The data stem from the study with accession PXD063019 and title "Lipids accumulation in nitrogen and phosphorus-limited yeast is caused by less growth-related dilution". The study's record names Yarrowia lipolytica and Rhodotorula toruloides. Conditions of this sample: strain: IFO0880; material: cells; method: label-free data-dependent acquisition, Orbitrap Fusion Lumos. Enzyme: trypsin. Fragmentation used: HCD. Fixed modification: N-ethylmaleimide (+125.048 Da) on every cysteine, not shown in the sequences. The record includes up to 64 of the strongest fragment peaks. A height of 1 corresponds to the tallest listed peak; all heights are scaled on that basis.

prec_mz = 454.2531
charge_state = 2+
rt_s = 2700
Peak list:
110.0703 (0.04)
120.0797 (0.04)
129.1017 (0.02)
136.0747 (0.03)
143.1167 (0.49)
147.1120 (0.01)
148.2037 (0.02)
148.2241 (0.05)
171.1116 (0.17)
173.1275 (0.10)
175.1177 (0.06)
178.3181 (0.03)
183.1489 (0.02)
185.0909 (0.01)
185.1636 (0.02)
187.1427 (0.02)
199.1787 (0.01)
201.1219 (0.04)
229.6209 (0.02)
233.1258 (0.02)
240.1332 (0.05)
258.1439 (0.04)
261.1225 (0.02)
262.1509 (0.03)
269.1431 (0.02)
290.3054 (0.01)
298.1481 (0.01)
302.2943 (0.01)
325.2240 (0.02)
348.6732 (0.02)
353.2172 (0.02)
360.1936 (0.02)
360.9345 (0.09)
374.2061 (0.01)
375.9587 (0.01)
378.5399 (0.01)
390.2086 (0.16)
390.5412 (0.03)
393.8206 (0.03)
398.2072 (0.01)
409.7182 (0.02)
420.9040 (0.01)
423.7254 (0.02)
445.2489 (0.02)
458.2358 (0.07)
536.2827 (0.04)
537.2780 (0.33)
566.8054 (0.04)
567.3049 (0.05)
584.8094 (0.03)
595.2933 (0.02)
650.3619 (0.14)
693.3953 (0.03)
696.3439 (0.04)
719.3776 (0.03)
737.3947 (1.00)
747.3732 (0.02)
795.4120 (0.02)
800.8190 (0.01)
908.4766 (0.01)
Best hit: AVSLFQSR
ID confidence: secure, 99%
Lower-ranked matches: none
Modifications: none
Monoisotopic mass: 906.4923 Da
Error: -0.7 ppm
Explained intensity: 73%
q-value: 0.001
Protein: Cytochrome b-c1 complex subunit Rieske, mitochondrial (FGENESH: predicted gene_4.93, A0A0K3CGZ5)
Protein positions: 77-84
Order taken from the database: A1-V2
Fragment matches: y1 175.1177; y2 262.1509; y3 390.2086; y4 537.2780; y4²⁺ 269.1431; y5 650.3619; y6 737.3947; b2 171.1116; b3 258.1439; y6-H2O 719.3776; y6-H2O²⁺ 360.1936; b3-H2O 240.1332; b4-H2O 353.2172; a2 143.1167; prec-H2O²⁺ 445.2489; internal SL-CO 173.1275; internal SL 201.1219; imm. F 120.0797